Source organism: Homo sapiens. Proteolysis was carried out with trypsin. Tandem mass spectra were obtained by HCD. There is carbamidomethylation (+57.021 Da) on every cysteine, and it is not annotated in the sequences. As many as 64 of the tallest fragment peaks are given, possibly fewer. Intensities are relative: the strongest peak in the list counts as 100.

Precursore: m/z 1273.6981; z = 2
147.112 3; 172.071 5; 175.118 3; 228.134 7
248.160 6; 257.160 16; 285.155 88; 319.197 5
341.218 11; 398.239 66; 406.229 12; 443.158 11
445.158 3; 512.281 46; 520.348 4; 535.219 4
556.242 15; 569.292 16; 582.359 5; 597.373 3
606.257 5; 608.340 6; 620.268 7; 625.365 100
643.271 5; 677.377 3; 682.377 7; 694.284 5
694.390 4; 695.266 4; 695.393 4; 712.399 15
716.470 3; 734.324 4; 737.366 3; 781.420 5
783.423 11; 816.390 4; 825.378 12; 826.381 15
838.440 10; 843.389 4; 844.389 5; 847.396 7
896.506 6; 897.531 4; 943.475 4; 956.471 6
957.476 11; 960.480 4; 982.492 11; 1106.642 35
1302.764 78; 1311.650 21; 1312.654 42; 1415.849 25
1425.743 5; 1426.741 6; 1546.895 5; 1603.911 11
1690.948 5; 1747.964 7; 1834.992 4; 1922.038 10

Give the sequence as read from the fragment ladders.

Precursor m/z 1273.6981, charge 2+, neutral mass 2545.382 Da.

y series, C-terminal residue first, counted from water plus a proton (19.018):
y1 147.112: +128.094 = K
y2 248.160: +101.048 = T
y3 319.197: +71.037 = A
y4 406.229: +87.032 = S
y5 569.292: +163.063 = Y
y6 682.377: +113.085 = L/I
y7 783.423: +101.046 = T
y8 896.506: +113.083 = L/I
y10 1106.642: +210.136 = a gap, perhaps L/I + P
y12 1302.764: +196.122 = a gap, perhaps P + V
y13 1415.849: +113.085 = L/I
y14 1546.895: +131.046 = M
y15 1603.911: +57.016 = G
y16 1690.948: +87.037 = S
y17 1747.964: +57.016 = G
y18 1834.992: +87.028 = S
y19 1922.038: +87.046 = S
Subtracting the last y ion from MH+: 624.35 = an unassigned stretch

b series, N-terminal end first, starting from the mass of a proton (1.007):
b2 172.071: +171.064 = a gap, perhaps G + N
b3 285.155: +113.084 = L/I
b4 398.239: +113.084 = L/I
b5 512.281: +114.042 = N
b6 625.365: +113.084 = L/I
b7 712.399: +87.034 = S
b 943.475: +231.076 = a gap, perhaps A + C(+57.02)

That gives {171.064}LLNLSSGSGML{196.122}{210.136}LTLYSATK; these steps do not settle the rest. Read L as L or I.

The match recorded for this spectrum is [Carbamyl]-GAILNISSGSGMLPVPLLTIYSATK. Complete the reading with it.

171.064 = [Carbamyl]-GA (calculated 171.064)
196.122 = PV (calculated 196.121)
210.136 = PL (calculated 210.137)
Calculated mass 2545.383 Da; observed 2545.382 Da.

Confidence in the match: 0.99
Fragment annotation: 147.112 y1, 248.160 y2, 319.197 y3, 406.229 y4, 569.292 y5, 682.377 y6, 783.423 y7, 896.506 y8, 1106.642 y10, 1302.764 y12, 1415.849 y13, 1546.895 y14, 1603.911 y15, 1690.948 y16, 1747.964 y17, 1834.992 y18, 1922.038 y19, 172.071 b2, 285.155 b3, 398.239 b4, 512.281 b5, 625.365 b6, 712.399 b7, 943.475 b10, 608.340 b6-NH3, 694.390 b7-H2O, 781.420 b8-H2O, 838.440 b9-H2O, 982.492 b11-H2O, 257.160 a3, 597.373 a6, 228.134 LN internal, 341.218 ILN internal, 520.348 PVPLL internal